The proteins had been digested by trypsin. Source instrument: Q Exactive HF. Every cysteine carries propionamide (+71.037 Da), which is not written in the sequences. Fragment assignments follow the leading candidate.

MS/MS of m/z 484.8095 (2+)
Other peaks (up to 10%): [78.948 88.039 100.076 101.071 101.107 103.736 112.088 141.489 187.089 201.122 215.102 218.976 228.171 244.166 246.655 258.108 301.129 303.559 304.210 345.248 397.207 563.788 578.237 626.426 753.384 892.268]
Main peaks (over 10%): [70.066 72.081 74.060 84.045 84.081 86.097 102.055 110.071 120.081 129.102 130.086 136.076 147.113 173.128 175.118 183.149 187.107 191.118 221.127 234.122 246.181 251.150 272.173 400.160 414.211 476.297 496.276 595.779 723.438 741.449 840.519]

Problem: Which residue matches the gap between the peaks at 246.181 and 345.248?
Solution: Delta = 99.067; match: valine (V) (residue mass 99.068).

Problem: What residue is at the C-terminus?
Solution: That is lysine (K).

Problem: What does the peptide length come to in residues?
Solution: Length: 9 residues.

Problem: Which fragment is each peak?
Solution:
147.113: y1 +K
246.181: y2 +V
345.248: y3 +V
626.426: y6 +API
741.449: y7 +D
840.519: y8 +V
228.171: b2 +KV
723.438: b7
129.102: y1-H2O
130.086: y1-NH3
397.207: b4-NH3
101.107: a1
476.297: precursor-NH3²⁺
70.066: immonium P
72.081: immonium V
84.081: immonium K-NH3
86.097: immonium L/I
88.039: immonium D

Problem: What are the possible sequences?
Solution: {"KVDAPIVVK": "99%"}

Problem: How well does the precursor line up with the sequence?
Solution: Compared with the calculated m/z (484.8106), the error amounts to -2.2 ppm.

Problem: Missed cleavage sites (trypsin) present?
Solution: Uncut after K1; total 1.